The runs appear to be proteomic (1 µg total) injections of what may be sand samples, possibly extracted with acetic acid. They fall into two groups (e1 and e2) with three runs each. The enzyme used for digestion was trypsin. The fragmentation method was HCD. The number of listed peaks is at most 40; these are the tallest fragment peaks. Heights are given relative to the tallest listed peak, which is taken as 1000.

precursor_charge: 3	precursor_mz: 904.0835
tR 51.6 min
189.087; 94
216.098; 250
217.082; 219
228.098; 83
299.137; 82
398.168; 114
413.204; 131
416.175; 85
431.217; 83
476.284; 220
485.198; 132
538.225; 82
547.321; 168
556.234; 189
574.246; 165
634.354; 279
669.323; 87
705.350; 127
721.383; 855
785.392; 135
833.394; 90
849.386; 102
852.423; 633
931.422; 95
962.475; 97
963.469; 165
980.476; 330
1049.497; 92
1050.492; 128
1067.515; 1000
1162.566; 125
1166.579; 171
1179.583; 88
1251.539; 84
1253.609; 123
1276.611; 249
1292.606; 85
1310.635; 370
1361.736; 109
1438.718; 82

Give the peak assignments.
476.284,y4
547.321,y5 +A
634.354,y6 +S
721.383,y7 +S
852.423,y8 +M
980.476,y9 +Q
1067.515,y10 +S
1166.579,y11 +V
1253.609,y12 +S
1310.635,y13 +G
189.087,b2 +ST
705.350,b8
833.394,b9 +Q
962.475,y9-H2O
963.469,y9-NH3
1049.497,y10-H2O
1050.492,y10-NH3
1292.606,y13-H2O
849.386,y17-NH3++
416.175,b5-H2O
574.246,b7-H2O
1251.539,b13-H2O
216.098,int. SQ
217.082,int. SE

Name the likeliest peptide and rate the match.
STSSASALQYGSEMGSVSQMSSASTLR
Estimated probability: 99%
Runners-up: nothing close

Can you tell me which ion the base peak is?
The signal at m/z 1067.515 corresponds to y10, namely the last 10 residues (SQMSSASTLR), charge 1+.